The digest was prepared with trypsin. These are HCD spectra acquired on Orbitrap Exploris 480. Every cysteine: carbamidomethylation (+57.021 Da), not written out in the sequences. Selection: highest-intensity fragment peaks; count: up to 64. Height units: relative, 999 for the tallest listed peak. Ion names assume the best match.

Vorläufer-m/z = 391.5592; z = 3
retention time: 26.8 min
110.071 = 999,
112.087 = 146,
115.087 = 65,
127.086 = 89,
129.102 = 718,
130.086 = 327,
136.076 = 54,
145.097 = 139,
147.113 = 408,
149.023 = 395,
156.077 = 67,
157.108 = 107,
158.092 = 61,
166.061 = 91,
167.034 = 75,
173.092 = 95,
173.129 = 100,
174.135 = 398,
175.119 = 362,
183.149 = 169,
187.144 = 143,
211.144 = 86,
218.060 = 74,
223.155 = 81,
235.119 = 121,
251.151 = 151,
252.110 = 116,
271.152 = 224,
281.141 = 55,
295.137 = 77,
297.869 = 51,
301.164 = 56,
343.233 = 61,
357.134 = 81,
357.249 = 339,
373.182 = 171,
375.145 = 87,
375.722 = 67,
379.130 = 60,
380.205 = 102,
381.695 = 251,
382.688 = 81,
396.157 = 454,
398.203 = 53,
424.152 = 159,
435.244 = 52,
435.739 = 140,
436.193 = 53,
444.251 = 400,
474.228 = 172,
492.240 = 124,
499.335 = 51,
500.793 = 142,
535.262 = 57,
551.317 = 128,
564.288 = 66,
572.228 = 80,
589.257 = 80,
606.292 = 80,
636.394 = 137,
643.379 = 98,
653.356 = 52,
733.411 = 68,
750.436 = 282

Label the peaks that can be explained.
147.113 -> y1; 343.233 -> y3; 499.335 -> y4; 636.394 -> y5; 750.436 -> y6; 375.722 -> y6^2; 444.251 -> y7^2; 500.793 -> y8^2; 551.317 -> y9^2; 173.092 -> b2; 129.102 -> y1-H2O; 130.086 -> y1-NH3; 733.411 -> y6-NH3; 435.739 -> y7-NH3^2; 145.097 -> a2; 110.071 -> imm. H; 112.087 -> imm. R-NH3

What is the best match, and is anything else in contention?
- ATLHNHRPVK 99%

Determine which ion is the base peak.
You are looking at imm. H at m/z 110.071, which corresponds to the immonium ion of histidine.

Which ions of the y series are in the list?
y1, y3, y4, y5, y6, y7, y8 and y9.

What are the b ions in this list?
b2.